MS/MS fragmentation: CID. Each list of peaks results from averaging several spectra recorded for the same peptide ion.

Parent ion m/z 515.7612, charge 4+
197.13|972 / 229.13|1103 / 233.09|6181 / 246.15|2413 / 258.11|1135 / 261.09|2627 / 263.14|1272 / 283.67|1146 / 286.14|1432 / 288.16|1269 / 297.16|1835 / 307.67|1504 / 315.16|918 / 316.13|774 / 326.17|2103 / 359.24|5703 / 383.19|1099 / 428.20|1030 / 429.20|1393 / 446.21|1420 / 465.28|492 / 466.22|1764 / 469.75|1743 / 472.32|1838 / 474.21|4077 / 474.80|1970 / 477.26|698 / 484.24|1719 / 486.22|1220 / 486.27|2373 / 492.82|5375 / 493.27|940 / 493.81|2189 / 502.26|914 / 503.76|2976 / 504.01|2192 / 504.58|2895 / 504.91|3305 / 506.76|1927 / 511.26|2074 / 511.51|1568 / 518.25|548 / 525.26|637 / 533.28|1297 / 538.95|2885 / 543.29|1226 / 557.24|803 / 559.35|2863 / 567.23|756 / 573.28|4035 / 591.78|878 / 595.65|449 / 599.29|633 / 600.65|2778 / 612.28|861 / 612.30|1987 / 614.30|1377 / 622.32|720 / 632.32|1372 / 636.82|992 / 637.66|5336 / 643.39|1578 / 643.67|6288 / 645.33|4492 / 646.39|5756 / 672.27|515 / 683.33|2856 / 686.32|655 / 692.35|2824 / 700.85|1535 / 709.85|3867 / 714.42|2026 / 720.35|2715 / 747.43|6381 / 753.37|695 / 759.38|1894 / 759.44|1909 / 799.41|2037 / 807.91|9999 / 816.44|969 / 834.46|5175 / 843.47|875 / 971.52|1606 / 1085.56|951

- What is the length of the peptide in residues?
  Its length is 19 residues.

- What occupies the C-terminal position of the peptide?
  Arginine, R.

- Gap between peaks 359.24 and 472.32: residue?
  The gap equals 113.08 and corresponds to leucine or isoleucine (L/I), which has a residue mass of 113.08.

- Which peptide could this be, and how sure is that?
  MEGKPVEGFNHSTSSLLAR (0.99)

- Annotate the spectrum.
  246.15 (y2); 359.24 (y3); 472.32 (y4); 559.35 (y5); 646.39 (y6); 747.43 (y7); 834.46 (y8); 971.52 (y9); 486.27 (y9^2); 1085.56 (y10); 543.29 (y10^2); 645.33 (y12^2); 709.85 (y13^2); 759.38 (y14^2); 807.91 (y15^2); 538.95 (y15^3); 600.65 (y17^3); 643.67 (y18^3); 261.09 (b2); 446.21 (b4); 229.13 (y2-NH3); 477.26 (y9-H2O^2); 636.82 (y12-NH3^2); 700.85 (y13-H2O^2); 233.09 (a2); 511.26 (prec-H2O^4); 197.13 (int(PV)); 286.14 (int(VEG)); 288.16 (int(SSL)); 297.16 (int(EGK-H2O)); 315.16 (int(EGK)); 326.17 (int(PVE)); 383.19 (int(PVEG)); 511.51 (prec-H2O^4+i)

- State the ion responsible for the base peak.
  The ion observed at m/z 807.91 is y15^2. It represents the last 15 residues (PVEGFNHSTSSLLAR), charge 2+.

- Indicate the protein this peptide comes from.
  Glucose-6-phosphate isomerase, cytosolic (PHI1, P49105), residues 531 to 549.

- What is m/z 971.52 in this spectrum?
  The m/z 971.52 peak is y9, meaning the last 9 residues (HSTSSLLAR), charge 1+.